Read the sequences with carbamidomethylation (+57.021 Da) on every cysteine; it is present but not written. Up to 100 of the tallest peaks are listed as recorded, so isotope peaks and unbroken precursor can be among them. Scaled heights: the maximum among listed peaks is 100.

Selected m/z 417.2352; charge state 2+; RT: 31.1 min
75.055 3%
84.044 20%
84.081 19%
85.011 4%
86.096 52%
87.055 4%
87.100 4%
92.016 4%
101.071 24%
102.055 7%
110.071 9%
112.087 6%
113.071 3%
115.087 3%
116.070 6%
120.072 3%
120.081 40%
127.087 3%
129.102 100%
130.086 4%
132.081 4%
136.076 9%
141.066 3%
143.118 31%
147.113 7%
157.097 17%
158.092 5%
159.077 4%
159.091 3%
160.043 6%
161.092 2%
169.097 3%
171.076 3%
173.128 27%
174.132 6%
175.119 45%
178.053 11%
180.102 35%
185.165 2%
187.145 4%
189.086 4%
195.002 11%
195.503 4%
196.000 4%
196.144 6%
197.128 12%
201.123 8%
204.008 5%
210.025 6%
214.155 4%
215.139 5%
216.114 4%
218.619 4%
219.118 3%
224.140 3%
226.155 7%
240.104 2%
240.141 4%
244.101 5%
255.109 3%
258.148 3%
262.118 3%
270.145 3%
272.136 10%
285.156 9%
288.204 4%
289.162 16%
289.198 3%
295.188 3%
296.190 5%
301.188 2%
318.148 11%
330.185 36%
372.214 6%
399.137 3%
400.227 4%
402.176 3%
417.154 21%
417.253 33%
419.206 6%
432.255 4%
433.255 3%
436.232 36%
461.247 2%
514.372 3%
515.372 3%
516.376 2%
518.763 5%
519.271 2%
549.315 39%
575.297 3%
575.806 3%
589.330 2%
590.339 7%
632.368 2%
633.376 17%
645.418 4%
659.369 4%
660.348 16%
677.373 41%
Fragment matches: 175.119 y1, 289.162 y2, 436.232 y3, 549.315 y4, 677.373 y5, 157.097 b2, 285.156 b3, 158.092 y1-NH3, 272.136 y2-NH3, 419.206 y3-NH3, 660.348 y5-NH3, 129.102 a2, 262.118 internal-FN, 84.044 imm. Q-NH3, 86.096 imm. L/I, 87.055 imm. N, 101.071 imm. Q, 112.087 imm. R-NH3, 120.081 imm. F, 87.100 imm. L/I 13C
Peptide call: GVQLFNR
Posterior probability: 0.98
Competing matches: none close
Mods: none
Formula: C37H60N12O10
Error: +0.4 ppm
Protein: Synaptopodin (Synpo, Q8CC35)
Residues: 164-170
Taxon: Mus musculus
Measured neutral mass: 832.456 Da
Order not shown by the fragments: G1-V2

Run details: Species of origin: Mus musculus. Sample conditions: material: keratinocytes; genotype: Cre-inducible TurboID-MAP3K1 transgenic. Enzyme used for proteolysis: trypsin. The spectra come from Orbitrap Eclipse, and fragmentation was by HCD.